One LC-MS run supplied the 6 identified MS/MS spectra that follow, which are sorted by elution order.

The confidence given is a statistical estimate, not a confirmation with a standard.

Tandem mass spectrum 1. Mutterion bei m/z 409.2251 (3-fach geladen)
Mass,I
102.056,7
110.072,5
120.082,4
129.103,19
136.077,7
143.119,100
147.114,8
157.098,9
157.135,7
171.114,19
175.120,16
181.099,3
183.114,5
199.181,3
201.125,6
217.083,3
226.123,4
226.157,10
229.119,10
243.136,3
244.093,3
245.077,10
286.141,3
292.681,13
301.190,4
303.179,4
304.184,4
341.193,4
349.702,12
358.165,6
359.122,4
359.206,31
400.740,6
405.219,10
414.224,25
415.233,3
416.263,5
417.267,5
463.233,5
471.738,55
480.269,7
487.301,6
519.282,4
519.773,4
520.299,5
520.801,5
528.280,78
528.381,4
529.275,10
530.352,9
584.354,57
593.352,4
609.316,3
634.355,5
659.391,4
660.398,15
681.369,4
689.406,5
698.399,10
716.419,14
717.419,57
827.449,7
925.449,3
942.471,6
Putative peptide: GLLDENPKPSR, 99%
Modifications: none
Molecular formula: C52H88N16O18
Intensity explained: 66%
Residues whose order the peaks leave open: G1-L2, P9-S10
Fragment matches: 175.120: y1 | 359.206: y3 | 487.301: y4 | 584.354: y5 | 292.681: y5²⁺ | 698.399: y6 | 349.702: y6²⁺ | 827.449: y7 | 414.224: y7²⁺ | 942.471: y8 | 471.738: y8²⁺ | 528.280: y9²⁺ | 171.114: b2 | 341.193: y3-H2O | 681.369: y6-NH3 | 405.219: y7-H2O²⁺ | 925.449: y8-NH3 | 519.773: y9-NH3²⁺ | 143.119: a2 | 201.125: int LD-CO | 217.083: int DE-CO | 226.157: int PK | 229.119: int LD | 244.093: int EN | 245.077: int DE | 358.165: int LDE | 359.122: int DEN | 102.056: E immonium

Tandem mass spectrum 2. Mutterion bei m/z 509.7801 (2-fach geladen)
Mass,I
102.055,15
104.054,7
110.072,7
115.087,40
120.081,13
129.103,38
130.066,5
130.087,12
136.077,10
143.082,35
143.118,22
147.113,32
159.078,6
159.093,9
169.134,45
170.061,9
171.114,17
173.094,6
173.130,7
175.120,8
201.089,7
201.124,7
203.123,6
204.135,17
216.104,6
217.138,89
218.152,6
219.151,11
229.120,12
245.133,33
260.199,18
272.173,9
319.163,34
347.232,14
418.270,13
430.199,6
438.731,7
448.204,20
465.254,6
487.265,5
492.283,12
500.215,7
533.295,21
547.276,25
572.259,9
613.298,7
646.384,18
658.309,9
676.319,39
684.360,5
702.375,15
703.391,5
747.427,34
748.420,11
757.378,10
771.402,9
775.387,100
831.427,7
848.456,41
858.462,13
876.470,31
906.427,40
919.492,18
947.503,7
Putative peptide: AAETLDASLK, 99%
Modifications: none
Molecular formula: C43H75N11O17
Intensity explained: 31%
Residues whose order the peaks leave open: none
Fragment matches: 147.113: y1 | 260.199: y2 | 347.232: y3 | 418.270: y4 | 533.295: y5 | 646.384: y6 | 747.427: y7 | 876.470: y8 | 438.731: y8²⁺ | 947.503: y9 | 143.082: b2 | 129.103: y1-H2O | 130.087: y1-NH3 | 858.462: y8-H2O | 465.254: y9-H2O²⁺ | 115.087: a2 | 102.055: E immonium

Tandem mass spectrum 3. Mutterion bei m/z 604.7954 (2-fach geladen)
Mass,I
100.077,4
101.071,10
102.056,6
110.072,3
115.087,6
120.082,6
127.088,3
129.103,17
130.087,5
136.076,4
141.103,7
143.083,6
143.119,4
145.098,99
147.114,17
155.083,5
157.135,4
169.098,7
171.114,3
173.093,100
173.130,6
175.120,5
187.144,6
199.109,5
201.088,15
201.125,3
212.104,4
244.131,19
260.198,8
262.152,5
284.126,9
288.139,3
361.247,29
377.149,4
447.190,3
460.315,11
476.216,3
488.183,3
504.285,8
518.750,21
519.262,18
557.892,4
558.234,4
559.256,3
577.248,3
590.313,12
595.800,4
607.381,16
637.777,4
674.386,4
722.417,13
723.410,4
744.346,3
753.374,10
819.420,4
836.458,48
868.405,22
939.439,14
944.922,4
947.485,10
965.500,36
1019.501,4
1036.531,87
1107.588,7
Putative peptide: ATPADYAAMAAR, 99%
Modifications: none
Molecular formula: C51H81N15O17S
Intensity explained: 37%
Residues whose order the peaks leave open: A1-T2, A7-A11
Fragment matches: 175.120: y1 | 590.313: y6 | 753.374: y7 | 868.405: y8 | 939.439: y9 | 518.750: y10²⁺ | 173.093: b2 | 155.083: b2-H2O | 145.098: a2 | 284.126: int PAD | 447.190: int PADY | 136.076: Y immonium
Apparently also in the isolation window: TAAENDFVTLK/2 at m/z 604.82, with 147.114: y1 | 244.131: b3 | 260.198: y2 | 361.247: y3 | 460.315: y4 | 607.381: y5 | 722.417: y6 | 836.458: y7 | 965.500: y8 | 1036.531: y9

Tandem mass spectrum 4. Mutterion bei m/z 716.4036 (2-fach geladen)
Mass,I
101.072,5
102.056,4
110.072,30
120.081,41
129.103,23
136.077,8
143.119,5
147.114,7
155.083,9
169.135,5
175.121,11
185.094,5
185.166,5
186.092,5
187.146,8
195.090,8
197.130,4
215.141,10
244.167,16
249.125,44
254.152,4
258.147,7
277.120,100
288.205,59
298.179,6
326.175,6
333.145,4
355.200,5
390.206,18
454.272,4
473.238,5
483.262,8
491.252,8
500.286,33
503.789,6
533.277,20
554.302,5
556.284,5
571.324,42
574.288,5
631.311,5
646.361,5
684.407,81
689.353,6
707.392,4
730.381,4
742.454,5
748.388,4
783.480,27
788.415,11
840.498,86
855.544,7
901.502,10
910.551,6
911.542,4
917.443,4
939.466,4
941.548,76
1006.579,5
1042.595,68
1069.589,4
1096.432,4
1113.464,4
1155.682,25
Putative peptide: FELTTGVLAPDLR, 99%
Modifications: none
Molecular formula: C65H106N16O20
Intensity explained: 75%
Residues whose order the peaks leave open: F1-E2, P10-D11
Fragment matches: 175.121: y1 | 288.205: y2 | 500.286: y4 | 571.324: y5 | 684.407: y6 | 783.480: y7 | 840.498: y8 | 941.548: y9 | 1042.595: y10 | 1155.682: y11 | 277.120: b2 | 390.206: b3 | 491.252: b4 | 748.388: b7 | 483.262: y4-NH3 | 554.302: y5-NH3 | 473.238: b4-H2O | 574.288: b5-H2O | 631.311: b6-H2O | 730.381: b7-H2O | 249.125: a2 | 707.392: p-H2O²⁺ | 187.146: int LT-CO | 197.130: int LT-H2O | 215.141: int LT | 258.147: int TGV | 326.175: int PDL | 102.056: E immonium | 120.081: F immonium
Apparently also in the isolation window: HGFSFIVIPAMSK/2 at m/z 717.39, with 147.114: y1 | 195.090: b2 | 533.277: y5 | 646.361: y6 | 788.415: b7 | 901.502: b8 | 1069.589: b10

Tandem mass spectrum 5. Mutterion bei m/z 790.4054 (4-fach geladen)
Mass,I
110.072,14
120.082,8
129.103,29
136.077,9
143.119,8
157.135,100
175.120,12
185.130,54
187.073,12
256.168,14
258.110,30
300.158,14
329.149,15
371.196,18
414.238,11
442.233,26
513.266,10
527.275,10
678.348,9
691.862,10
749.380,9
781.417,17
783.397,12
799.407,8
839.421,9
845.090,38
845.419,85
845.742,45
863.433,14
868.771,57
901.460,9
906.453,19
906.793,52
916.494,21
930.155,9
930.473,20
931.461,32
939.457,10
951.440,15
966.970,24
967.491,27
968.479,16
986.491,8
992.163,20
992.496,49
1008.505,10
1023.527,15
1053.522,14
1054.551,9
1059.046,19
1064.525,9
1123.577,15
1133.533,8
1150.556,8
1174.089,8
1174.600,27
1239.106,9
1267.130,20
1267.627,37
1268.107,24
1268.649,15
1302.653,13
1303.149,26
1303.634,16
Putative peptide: AIADALAGETEALAHQVDTVEHGAVEQKER, 99%
Modifications: none
Molecular formula: C133H216N40O49
Intensity explained: 72%
Residues whose order the peaks leave open: A1-I2, G8-E9, H15-V17, V20-E21, A24-E29
Fragment matches: 175.120: y1 | 916.494: y8 | 527.275: y9²⁺ | 691.862: y12²⁺ | 749.380: y13²⁺ | 931.461: y16²⁺ | 966.970: y17²⁺ | 1023.527: y18²⁺ | 1059.046: y19²⁺ | 1123.577: y20²⁺ | 1174.089: y21²⁺ | 1267.130: y23²⁺ | 845.090: y23³⁺ | 1302.653: y24²⁺ | 868.771: y24³⁺ | 906.453: y25³⁺ | 930.155: y26³⁺ | 968.479: y27³⁺ | 992.163: y28³⁺ | 185.130: b2 | 256.168: b3 | 371.196: b4 | 442.233: b5 | 939.457: b19²⁺ | 1053.522: b21²⁺ | 1150.556: b23²⁺ | 930.473: b19-H2O²⁺ | 157.135: a2 | 414.238: a5 | 187.073: int AD | 258.110: int EQ | 300.158: int IAD | 110.072: H immonium | 845.419: y23³⁺ 13C | 906.793: y25³⁺ 13C | 992.496: y28³⁺ 13C | 1267.627: y23²⁺ 13C | 1303.149: y24²⁺ 13C

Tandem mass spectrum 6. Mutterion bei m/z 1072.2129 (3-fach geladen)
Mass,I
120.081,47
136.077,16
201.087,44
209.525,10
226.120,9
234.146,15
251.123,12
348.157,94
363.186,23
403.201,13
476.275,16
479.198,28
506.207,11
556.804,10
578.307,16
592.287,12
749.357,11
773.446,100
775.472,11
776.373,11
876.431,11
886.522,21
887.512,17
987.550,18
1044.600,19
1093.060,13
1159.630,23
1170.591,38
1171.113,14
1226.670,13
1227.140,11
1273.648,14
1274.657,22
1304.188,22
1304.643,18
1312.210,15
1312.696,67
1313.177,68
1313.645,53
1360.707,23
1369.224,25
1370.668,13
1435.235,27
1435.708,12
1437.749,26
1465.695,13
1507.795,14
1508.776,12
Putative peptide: AEFMLGNIGVHPQALEAYDNGTLPSLIESK, 90%
Modifications: none
Molecular formula: C143H224N36O46S
Intensity explained: 49%
Residues whose order the peaks leave open: A1-E2, G6-I8, G9-N20, G21-T22, P24-S25, S29-K30
Fragment matches: 234.146: y2 | 363.186: y3 | 476.275: y4 | 773.446: y7 | 886.522: y8 | 1044.600: y10 | 1507.795: y28²⁺ | 201.087: b2 | 348.157: b3 | 479.198: b4 | 592.287: b5 | 876.431: b8 | 1313.645: b25²⁺ | 1274.657: y24-H2O²⁺ | 1304.643: b25-H2O²⁺ | 226.120: int PQ | 120.081: F immonium | 136.077: Y immonium

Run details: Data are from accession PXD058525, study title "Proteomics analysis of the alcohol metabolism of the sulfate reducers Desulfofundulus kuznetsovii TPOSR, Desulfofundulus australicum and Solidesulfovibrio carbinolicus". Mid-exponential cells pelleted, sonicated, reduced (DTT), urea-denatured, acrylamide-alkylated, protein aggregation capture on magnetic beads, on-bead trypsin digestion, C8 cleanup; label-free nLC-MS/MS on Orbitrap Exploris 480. Peptides were generated by digestion with trypsin. Fragmentation was carried out by HCD, with Orbitrap Exploris 480 as the instrument.